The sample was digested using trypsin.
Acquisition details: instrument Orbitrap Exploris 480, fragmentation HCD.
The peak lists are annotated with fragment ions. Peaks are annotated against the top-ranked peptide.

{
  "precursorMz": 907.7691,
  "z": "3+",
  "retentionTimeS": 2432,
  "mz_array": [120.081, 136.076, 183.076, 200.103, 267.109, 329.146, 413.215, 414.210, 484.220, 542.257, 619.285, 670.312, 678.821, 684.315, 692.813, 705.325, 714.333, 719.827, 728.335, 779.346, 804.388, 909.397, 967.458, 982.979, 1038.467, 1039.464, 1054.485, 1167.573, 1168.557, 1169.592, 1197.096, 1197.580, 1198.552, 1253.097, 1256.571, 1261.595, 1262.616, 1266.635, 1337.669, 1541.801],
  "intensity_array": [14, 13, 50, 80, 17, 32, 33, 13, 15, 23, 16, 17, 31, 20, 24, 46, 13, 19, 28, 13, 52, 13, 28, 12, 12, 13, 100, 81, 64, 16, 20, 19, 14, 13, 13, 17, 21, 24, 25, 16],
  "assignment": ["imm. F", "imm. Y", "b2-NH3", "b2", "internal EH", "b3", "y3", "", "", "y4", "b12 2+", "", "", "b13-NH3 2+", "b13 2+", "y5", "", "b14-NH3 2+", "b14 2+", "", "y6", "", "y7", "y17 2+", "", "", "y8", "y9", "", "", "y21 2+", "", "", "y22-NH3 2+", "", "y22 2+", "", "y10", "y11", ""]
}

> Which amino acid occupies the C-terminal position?
The residue is lysine (K).

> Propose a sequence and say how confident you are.
  AQEATQQHGTQGFAVLSYVYEHEK: high

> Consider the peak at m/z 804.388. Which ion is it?
That's y6 at m/z 804.388, in other words the last 6 residues (VYEHEK), charge 1+.

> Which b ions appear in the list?
b2, b3, b12, b13 and b14.